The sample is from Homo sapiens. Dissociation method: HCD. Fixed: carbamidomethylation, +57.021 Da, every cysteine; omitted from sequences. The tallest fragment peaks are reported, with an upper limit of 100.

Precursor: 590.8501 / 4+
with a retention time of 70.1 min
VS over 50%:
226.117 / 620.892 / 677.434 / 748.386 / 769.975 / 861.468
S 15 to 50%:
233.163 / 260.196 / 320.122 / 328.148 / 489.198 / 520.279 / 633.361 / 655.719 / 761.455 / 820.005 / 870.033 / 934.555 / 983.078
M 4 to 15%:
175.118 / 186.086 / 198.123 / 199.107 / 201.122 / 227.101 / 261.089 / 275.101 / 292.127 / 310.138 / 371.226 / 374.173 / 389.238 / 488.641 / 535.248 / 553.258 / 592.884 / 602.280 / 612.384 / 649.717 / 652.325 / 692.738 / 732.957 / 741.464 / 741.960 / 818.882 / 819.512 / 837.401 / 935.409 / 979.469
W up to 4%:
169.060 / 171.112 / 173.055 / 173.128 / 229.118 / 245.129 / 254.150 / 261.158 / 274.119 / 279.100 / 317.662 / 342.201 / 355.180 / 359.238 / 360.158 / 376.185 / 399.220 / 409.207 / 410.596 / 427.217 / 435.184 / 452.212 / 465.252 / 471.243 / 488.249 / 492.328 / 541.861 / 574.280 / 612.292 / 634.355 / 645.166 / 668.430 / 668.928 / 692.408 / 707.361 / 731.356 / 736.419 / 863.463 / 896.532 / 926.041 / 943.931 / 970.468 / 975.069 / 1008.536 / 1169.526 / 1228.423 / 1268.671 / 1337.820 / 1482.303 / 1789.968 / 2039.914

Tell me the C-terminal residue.
That is arginine (R).

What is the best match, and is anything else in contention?
* GLPQPETVGQLGTVLRNLKLAR [confident, 99%]

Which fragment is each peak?
171.112: b2
175.118: y1
310.138: PET-H2O internal
328.148: PET internal
359.238: y3
371.226: LGTV internal
427.217: PETV internal
452.212: PQPE internal
492.328: y8 2+
541.861: y9 2+
553.258: PQPET internal
612.292: PETVGQ internal
612.384: y11-NH3 2+
620.892: y11 2+
652.325: PQPETV internal
655.719: y18 3+
668.430: y12-H2O 2+
668.928: y12-NH3 2+
677.434: y12 2+
732.957: y13-NH3 2+
741.464: y13 2+
741.960: y13 2+ 13C
761.455: y14-NH3 2+
769.975: y14 2+
819.512: y15 2+
870.033: y16 2+
926.041: y17-NH3 2+
934.555: y17 2+
983.078: y18 2+

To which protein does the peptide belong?
Myeloperoxidase (MPO, P05164), residues 607 to 628.

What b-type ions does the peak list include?
b2.

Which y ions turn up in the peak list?
y1, y3, y8, y9, y11, y12, y13, y14, y15, y16, y17 and y18.